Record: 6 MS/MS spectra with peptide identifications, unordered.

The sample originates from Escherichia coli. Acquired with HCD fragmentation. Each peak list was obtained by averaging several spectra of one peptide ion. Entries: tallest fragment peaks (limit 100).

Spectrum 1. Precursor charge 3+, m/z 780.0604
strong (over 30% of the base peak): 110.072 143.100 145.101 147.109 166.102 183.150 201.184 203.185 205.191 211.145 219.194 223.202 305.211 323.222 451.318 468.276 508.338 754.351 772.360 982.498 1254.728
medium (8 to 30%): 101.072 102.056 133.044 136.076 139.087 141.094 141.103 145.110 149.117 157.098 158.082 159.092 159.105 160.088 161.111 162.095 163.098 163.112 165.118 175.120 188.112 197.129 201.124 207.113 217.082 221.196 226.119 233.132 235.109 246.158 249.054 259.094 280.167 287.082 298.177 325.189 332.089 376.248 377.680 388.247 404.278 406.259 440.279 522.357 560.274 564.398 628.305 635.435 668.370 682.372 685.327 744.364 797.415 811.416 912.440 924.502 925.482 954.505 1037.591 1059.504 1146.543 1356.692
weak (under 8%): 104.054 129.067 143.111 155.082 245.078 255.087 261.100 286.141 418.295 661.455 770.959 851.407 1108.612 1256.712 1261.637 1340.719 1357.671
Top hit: [+304.2054]-YC[+57.0215]GSPIPLSFDEC[+57.0215]GK[+304.2054]
How sure: secure
Runners-up: nothing close
Matched intensity: 31%; Protein's organism: Escherichia coli; Residues the ladder does not order: P5-I6, P7-L8
Fragment assignments:
y(1) +K[+304.2054] 451.32
y(2) +G 508.34
y(3) +C[+57.0215] 668.37
y(4) +E 797.42
y(5) +D 912.44
y(6) +F 1059.50
y(7) +S 1146.54
b(1) +[+304.2054]-Y 468.28
b(2) +C[+57.0215] 628.31
b(3) +G 685.33
b(4) +S 772.36
b(6) +PI 982.50
y(2)-NH3++ 246.16
b(4)-H2O 754.35
b(5)-H2O 851.41
a(1) 440.28
a(4) 744.36
a(6) 954.51
internal SPI-H2O 280.17
internal SPI 298.18
internal PLSFD 560.27
imm. E 102.06
imm. C(cam) 133.04
imm. Y 136.08
intact tag 305.21

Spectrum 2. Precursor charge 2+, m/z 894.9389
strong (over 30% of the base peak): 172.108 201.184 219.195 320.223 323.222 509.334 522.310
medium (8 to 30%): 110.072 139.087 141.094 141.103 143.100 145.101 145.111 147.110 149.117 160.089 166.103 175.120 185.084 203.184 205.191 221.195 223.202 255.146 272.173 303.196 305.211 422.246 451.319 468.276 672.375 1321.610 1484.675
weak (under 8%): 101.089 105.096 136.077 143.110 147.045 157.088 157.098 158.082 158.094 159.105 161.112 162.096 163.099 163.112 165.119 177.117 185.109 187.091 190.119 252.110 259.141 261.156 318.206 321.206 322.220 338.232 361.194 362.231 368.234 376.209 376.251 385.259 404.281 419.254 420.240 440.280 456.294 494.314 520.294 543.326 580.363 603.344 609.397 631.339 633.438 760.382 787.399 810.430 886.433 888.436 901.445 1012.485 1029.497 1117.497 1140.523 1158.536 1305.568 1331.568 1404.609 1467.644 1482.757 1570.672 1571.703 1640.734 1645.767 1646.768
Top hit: [+304.2054]-YYEQNDESALPR
How sure: secure
Runners-up: nothing close
Matched intensity: 17%; Protein's organism: Escherichia coli; Residues the ladder does not order: none
Fragment assignments:
y(1) +R 175.12
y(2) +P 272.17
y(3) +L 385.26
y(4) +A 456.29
y(5) +S 543.33
y(6) +E 672.38
y(7) +D 787.40
y(8) +N 901.45
y(9) +Q 1029.50
y(10) +E 1158.54
y(11) +Y 1321.61
b(1) +[+304.2054]-Y 468.28
b(2) +Y 631.34
b(3) +E 760.38
b(4) +Q 888.44
b(6) +ND 1117.50
b(9) +ESA 1404.61
y(1)-NH3 158.09
y(2)-NH3 255.15
y(3)-NH3 368.23
y(9)-NH3 1012.49
y(10)-H2O 1140.52
a(1) 440.28
a(2) 603.34
prec-NH3++ 886.43
imm. Y 136.08
intact tag 305.21

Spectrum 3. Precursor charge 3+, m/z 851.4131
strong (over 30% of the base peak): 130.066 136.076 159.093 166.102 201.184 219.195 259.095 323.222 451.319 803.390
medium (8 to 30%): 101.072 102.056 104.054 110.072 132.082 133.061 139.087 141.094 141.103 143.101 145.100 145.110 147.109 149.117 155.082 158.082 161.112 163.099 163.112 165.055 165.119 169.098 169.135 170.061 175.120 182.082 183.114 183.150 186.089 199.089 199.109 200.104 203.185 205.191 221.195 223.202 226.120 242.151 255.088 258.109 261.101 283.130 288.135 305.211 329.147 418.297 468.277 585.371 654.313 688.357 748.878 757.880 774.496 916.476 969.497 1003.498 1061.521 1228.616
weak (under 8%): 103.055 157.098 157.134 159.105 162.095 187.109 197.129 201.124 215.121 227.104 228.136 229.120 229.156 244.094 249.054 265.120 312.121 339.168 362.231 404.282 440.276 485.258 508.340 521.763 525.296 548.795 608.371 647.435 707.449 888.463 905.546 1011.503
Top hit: [+304.2054]-YGYDISGPATNAQEAIQWTY
How sure: probable
Runners-up: nothing close
Matched intensity: 30%; Protein's organism: Escherichia coli; Residues the ladder does not order: G7-A9, T10-W18
Fragment assignments:
y(1) +Y 182.08
y(2) +T 283.13
b(1) +[+304.2054]-Y 468.28
b(2) +G 525.30
b(3) +Y 688.36
b(4) +D 803.39
b(5) +I 916.48
b(6) +S 1003.50
b(9) +GPA 1228.62
y(2)-H2O 265.12
a(1) 440.28
internal GPA 226.12
internal AQE 329.15
imm. Q 101.07
imm. E 102.06
imm. Y 136.08
imm. W 159.09
intact tag 305.21

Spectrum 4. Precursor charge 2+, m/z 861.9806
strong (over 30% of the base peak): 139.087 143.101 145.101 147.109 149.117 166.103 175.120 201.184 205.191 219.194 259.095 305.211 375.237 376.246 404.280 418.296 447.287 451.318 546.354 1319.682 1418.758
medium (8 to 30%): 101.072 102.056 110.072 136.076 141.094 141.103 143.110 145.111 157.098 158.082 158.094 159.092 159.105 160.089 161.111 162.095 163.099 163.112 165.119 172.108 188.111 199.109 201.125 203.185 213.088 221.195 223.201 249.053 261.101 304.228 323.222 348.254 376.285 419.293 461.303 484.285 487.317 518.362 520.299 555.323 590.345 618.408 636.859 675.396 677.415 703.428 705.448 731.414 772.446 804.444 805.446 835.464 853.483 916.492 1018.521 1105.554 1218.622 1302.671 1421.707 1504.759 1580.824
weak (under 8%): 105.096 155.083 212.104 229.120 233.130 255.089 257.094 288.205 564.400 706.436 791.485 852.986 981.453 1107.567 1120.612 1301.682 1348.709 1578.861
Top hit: [+304.2054]-VTLSGTEGALDSLR
How sure: secure
Runners-up: nothing close
Matched intensity: 26%; Protein's organism: Escherichia coli; Residues the ladder does not order: G5-E7, G8-A9, L10-D11
Fragment assignments:
y(1) +R 175.12
y(2) +L 288.21
y(3) +S 375.24
y(7) 731.41
y(10) +GTE 1018.52
y(11) +S 1105.55
y(12) +L 1218.62
y(13) +T 1319.68
b(1) +[+304.2054]-V 404.28
b(3) +TL 618.41
b(4) +S 705.45
b(9) 1120.61
b(11) +LD 1348.71
y(1)-NH3 158.09
y(13)-H2O 1301.68
y(13)-NH3 1302.67
b(2)-H2O 487.32
a(1) 376.29
prec-H2O++ 852.99
prec-NH3++ 853.48
imm. E 102.06
intact tag 305.21

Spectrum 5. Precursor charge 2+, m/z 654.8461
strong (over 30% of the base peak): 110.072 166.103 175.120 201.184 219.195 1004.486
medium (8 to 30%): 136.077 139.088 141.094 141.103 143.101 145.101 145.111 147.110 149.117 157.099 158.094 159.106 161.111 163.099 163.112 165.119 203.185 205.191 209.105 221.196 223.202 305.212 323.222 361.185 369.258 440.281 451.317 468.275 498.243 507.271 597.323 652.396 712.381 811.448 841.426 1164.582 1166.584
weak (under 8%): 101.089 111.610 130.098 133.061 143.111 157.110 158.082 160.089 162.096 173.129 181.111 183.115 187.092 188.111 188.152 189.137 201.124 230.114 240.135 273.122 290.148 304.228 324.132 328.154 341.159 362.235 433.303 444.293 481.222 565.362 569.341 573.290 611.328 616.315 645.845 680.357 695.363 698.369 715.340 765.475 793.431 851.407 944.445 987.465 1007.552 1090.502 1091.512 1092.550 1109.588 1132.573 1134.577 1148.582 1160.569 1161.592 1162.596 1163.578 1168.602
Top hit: [+304.2054]-YETLHADR
How sure: secure
Runners-up: nothing close
Matched intensity: 31%; Protein's organism: Escherichia coli; Residues the ladder does not order: none
Fragment assignments:
y(1) +R 175.12
y(2) +D 290.15
y(3) +A 361.19
y(4) +H 498.24
y(5) +L 611.33
y(6) +T 712.38
y(7) +E 841.43
b(1) +[+304.2054]-Y 468.28
b(2) +E 597.32
b(3) +T 698.37
b(4) +L 811.45
b(7) +HAD 1134.58
y(1)-H2O 157.11
y(1)-NH3 158.09
y(2)-NH3 273.12
y(4)-NH3 481.22
b(3)-H2O 680.36
a(1) 440.28
prec-H2O++ 645.85
internal HAD 324.13
imm. H 110.07
imm. Y 136.08
intact tag 305.21

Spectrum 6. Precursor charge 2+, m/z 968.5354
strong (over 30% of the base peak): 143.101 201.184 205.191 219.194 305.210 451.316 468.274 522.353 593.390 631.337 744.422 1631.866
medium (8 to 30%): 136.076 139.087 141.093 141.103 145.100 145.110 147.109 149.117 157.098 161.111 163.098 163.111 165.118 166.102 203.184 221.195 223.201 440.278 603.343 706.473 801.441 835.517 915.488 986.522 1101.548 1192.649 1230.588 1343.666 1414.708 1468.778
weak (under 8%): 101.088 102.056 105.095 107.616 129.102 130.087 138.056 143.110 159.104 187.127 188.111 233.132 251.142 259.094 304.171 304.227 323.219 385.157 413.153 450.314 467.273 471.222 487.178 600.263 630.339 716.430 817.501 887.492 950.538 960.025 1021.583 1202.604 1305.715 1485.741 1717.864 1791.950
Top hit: [+304.2054]-YYLGNADEIAAK[+304.2054]
How sure: secure
Runners-up: nothing close
Matched intensity: 50%; Protein's organism: Escherichia coli; Residues the ladder does not order: none
Fragment assignments:
y(1) +K[+304.2054] 451.32
y(2) +A 522.35
y(3) +A 593.39
y(4) +I 706.47
y(5) +E 835.52
y(6) +D 950.54
y(7) +A 1021.58
y(9) +GN 1192.65
y(10) +L 1305.72
y(11) +Y 1468.78
b(1) +[+304.2054]-Y 468.27
b(2) +Y 631.34
b(3) +L 744.42
b(4) +G 801.44
b(5) +N 915.49
b(6) +A 986.52
b(7) +D 1101.55
b(8) +E 1230.59
b(9) +I 1343.67
b(10) +A 1414.71
b(11) +A 1485.74
y(5)-H2O 817.50
a(1) 440.28
a(2) 603.34
a(3) 716.43
a(5) 887.49
a(8) 1202.60
prec-NH3++ 960.03
imm. E 102.06
imm. Y 136.08
intact tag 305.21